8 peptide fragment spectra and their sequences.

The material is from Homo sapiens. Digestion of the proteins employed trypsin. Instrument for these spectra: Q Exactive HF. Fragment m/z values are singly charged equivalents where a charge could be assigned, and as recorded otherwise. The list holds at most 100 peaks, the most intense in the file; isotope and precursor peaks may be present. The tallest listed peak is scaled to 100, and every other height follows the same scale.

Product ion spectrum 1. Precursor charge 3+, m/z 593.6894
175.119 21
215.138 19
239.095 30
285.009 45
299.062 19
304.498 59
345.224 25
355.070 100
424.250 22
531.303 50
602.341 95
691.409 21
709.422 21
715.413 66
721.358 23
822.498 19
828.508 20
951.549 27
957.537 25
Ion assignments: 175.12 is y1 +R; 345.22 is y3 +GL; 531.30 is y4 +W; 602.34 is y5 +A; 828.51 is y7 +IL; 709.42 is b7; 951.55 is b9 +IE; 691.41 is b7-H2O; 215.14 is LT internal
Interpretation: PVVQLTAIEILAWGLR
Posterior probability: 99%
Other candidates: nothing close
Modified residues: none; Bond coverage: 6 of 15; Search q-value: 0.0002; Order not fixed by the main ion series: P1-A7, I8-E9, G14-L15

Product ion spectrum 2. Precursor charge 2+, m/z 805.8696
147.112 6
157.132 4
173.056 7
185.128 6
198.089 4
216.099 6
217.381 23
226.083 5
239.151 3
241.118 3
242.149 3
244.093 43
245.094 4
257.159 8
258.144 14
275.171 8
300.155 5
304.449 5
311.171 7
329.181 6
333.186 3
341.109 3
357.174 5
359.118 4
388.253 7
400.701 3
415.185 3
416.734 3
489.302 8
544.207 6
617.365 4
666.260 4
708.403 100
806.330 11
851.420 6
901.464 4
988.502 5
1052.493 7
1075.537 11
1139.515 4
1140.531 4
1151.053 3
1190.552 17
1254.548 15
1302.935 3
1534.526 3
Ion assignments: 147.11 is y1 +K; 275.17 is y2 +Q; 388.25 is y3 +I; 489.30 is y4 +T; 617.37 is y5 +Q; 851.42 is y7 +SM[Oxidation]; 1052.49 is y9 +SN; 1139.52 is y10 +S; 1254.55 is y11 +D; 173.06 is b2 +GD; 244.09 is b3 +A; 357.17 is b4 +L; 257.16 is y2-H2O; 258.14 is y2-NH3; 901.46 is y8-CH4SO; 988.50 is y9-CH4SO; 1075.54 is y10-CH4SO; 1190.55 is y11-CH4SO; 226.08 is b3-H2O; 216.10 is a3; 329.18 is a4; 300.16 is DAL internal; 245.09 is b3 13C
Interpretation: GDALDSSNSM[Oxidation]QTIQK
Posterior probability: 99%
Other candidates: nothing close
Modified residues: oxidation on M10; Bond coverage: 11 of 14; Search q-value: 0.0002; Order not fixed by the main ion series: G1-D2, S7-N8, S9-M10

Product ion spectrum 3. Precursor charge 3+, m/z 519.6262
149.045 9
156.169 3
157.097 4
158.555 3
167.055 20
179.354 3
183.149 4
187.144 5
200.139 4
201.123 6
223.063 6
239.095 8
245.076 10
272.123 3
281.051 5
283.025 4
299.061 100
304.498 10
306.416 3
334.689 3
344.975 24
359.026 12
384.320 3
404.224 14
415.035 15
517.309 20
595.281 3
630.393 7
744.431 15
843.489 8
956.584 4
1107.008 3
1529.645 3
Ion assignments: 404.22 is y3 +TNR[Methyl]; 517.31 is y4 +L; 630.39 is y5 +I; 744.43 is y6 +N; 956.58 is y8 +IV; 157.10 is b2 +GV; 272.12 is b3 +D
Interpretation: GVDEVTIVNILTNR[Methyl]
Posterior probability: 85%
Other candidates: nothing close
Modified residues: methylation on R14; Bond coverage: 7 of 13; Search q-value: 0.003; Order not fixed by the main ion series: G1-V2, E4-T6, I7-V8, T12-R14

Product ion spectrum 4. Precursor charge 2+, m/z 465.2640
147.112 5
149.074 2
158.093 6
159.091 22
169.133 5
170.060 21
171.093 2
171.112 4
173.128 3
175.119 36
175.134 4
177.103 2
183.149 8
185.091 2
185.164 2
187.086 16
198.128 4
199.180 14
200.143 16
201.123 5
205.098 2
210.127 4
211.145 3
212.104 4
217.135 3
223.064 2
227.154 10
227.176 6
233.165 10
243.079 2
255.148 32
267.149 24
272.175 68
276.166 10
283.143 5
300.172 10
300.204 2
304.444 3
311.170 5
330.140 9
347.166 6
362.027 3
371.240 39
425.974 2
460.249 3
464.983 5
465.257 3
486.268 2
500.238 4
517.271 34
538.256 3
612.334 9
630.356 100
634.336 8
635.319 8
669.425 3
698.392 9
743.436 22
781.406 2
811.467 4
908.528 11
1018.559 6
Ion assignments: 175.12 is y1 +R; 347.17 is y3 +GD; 460.25 is y4 +I; 517.27 is y5 +G; 630.36 is y6 +L; 743.44 is y7 +I; 300.17 is b2 +WI; 158.09 is y1-NH3; 330.14 is y3-NH3; 272.18 is a2; 171.11 is LG internal; 199.18 is IL-CO internal; 227.18 is IL internal; 159.09 is imm. W
Interpretation: WILGIGDR
Posterior probability: 99%
Other candidates: nothing close
Modified residues: none; Bond coverage: 6 of 7; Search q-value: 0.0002; Order not fixed by the main ion series: G6-D7

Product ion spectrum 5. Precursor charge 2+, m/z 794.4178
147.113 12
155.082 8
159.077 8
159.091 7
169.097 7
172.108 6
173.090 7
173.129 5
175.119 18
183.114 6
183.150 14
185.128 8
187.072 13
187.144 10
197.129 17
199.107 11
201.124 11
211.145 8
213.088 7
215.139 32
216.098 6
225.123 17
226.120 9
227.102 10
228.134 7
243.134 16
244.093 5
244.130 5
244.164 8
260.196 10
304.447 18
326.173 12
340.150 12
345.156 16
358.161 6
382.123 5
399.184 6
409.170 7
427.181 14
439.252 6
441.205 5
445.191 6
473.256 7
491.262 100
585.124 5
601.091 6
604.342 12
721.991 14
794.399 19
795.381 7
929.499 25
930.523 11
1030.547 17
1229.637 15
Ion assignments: 147.11 is y1 +K; 491.26 is y4 +PGW[Trp->Kynurenin]; 604.34 is y5 +L; 929.50 is y8 +PEV; 1030.55 is y9 +T; 243.13 is b2 +EL; 358.16 is b3 +D; 445.19 is b4 +S; 225.12 is b2-H2O; 340.15 is b3-H2O; 427.18 is b4-H2O; 215.14 is a2; 155.08 is PG internal; 173.13 is SI-CO internal; 183.11 is SI-H2O internal; 183.15 is LP-CO internal; 199.11 is TP internal; 201.12 is SI internal; 211.15 is LP internal; 227.10 is PE internal; 326.17 is PEV internal; 345.16 is PGW[Trp->Kynurenin] internal; 439.25 is PEVL internal; 159.09 is imm. W
Interpretation: ELDSITPEVLPGW[Trp->Kynurenin]K
Posterior probability: 85%
Other candidates: nothing close
Modified residues: oxidation to kynurenine on W13; Bond coverage: 8 of 13; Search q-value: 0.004; Order not fixed by the main ion series: E1-L2, P7-V9, P11-W13

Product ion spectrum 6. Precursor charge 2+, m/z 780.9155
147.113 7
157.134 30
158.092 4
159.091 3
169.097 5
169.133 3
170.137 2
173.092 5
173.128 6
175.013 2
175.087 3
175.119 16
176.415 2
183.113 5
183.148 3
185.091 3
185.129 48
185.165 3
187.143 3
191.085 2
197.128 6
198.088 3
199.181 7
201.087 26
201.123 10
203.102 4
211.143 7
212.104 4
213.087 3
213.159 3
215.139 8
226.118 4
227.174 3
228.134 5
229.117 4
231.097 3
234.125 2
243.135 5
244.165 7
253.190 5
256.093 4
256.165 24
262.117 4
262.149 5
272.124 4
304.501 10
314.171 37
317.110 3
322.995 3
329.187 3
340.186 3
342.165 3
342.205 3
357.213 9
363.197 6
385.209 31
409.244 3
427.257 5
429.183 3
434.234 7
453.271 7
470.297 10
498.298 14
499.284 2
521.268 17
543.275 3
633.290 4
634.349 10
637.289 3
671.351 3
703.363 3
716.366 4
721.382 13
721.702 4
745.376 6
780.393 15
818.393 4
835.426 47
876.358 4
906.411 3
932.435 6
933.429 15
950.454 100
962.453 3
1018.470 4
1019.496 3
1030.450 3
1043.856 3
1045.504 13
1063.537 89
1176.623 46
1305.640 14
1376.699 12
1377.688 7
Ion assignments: 175.12 is y1 +R; 262.15 is y2 +S; 363.20 is y3 +T; 434.23 is y4 +A; 521.27 is y5 +S; 634.35 is y6 +L; 721.38 is y7 +S; 835.43 is y8 +N; 950.45 is y9 +D; 1063.54 is y10 +I; 1176.62 is y11 +L; 1376.70 is y13 +AE; 185.13 is b2 +AL; 256.17 is b3 +A; 385.21 is b4 +E; 498.30 is b5 +L; 158.09 is y1-NH3; 703.36 is y7-H2O; 818.39 is y8-NH3; 932.44 is y9-H2O; 933.43 is y9-NH3; 157.13 is a2; 357.21 is a4; 470.30 is a5; 173.09 is AT internal; 173.13 is SL-CO internal; 183.11 is SL-H2O internal; 199.18 is LI-CO internal; 201.09 is AE internal; 201.12 is SL internal; 215.14 is EL-CO internal; 227.17 is LI internal; 229.12 is ID internal; 243.14 is EL internal; 314.17 is LAE internal; 317.11 is DNS internal; 427.26 is LAEL internal
Interpretation: ALAELIDNSLSATSR
Posterior probability: 99%
Other candidates: nothing close
Modified residues: none; Bond coverage: 13 of 14; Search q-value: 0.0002; Order not fixed by the main ion series: A1-L2

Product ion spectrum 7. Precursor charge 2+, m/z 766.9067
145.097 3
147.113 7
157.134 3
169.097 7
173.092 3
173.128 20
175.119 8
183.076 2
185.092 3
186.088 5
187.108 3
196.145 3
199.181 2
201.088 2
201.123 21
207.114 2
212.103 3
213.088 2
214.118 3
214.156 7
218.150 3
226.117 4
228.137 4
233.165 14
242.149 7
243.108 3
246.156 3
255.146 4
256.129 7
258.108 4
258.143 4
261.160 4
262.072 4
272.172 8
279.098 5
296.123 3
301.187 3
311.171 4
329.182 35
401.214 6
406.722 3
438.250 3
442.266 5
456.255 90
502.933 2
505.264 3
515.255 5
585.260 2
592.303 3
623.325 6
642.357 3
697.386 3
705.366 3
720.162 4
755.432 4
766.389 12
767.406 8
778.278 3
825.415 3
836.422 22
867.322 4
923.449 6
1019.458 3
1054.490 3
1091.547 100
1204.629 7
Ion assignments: 175.12 is y1 +R; 272.17 is y2 +P; 456.26 is y4 +PS; 836.42 is y8; 923.45 is y9 +S; 1091.55 is y11 +PA; 1204.63 is y12 +L; 201.12 is b2 +SL; 329.18 is b3 +Q; 442.27 is b4 +L; 697.39 is b7 +PAS; 255.15 is y2-NH3; 311.17 is b3-H2O; 173.13 is a2; 301.19 is a3; 169.10 is PA internal; 185.09 is SP internal; 213.09 is PD internal; 214.16 is LQ-CO internal; 242.15 is LQ internal; 256.13 is PAS internal
Interpretation: SLQLPASPAPDPSPR
Posterior probability: 99%
Other candidates: nothing close
Modified residues: none; Bond coverage: 8 of 14; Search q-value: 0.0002; Order not fixed by the main ion series: S1-L2, P5-A6, P8-D11, P12-S13

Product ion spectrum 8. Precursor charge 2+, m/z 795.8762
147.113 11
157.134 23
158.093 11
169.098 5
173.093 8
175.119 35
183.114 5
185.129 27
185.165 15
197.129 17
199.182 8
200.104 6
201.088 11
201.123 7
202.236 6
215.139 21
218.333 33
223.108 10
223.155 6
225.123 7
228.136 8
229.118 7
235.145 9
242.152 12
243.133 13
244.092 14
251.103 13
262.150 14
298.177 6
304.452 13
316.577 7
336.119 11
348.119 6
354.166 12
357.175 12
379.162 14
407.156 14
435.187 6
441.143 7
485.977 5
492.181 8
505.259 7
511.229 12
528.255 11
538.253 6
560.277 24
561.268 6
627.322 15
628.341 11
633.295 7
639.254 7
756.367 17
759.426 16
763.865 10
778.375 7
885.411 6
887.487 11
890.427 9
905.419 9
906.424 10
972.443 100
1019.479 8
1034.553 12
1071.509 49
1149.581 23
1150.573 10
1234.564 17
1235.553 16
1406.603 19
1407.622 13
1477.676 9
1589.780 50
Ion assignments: 175.12 is y1 +R; 528.26 is y3 +W[Trp->Kynurenin]Y; 627.32 is y4 +V; 756.37 is y5 +E; 885.41 is y6 +E; 972.44 is y7 +S; 1071.51 is y8 +V; 1234.56 is y9 +Y; 1406.60 is y11 +GD; 1477.68 is y12 +A; 185.13 is b2 +IA; 242.15 is b3 +G; 357.18 is b4 +D; 158.09 is y1-NH3; 511.23 is y3-NH3; 157.13 is a2; 244.09 is AGD internal; 336.12 is GDY internal; 407.16 is AGDY internal; 435.19 is GDYV internal
Interpretation: IAGDYVSEEVW[Trp->Kynurenin]YR
Posterior probability: 90%
Other candidates: nothing close
Modified residues: oxidation to kynurenine on W11; Bond coverage: 11 of 12; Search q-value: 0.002; Order not fixed by the main ion series: W11-Y12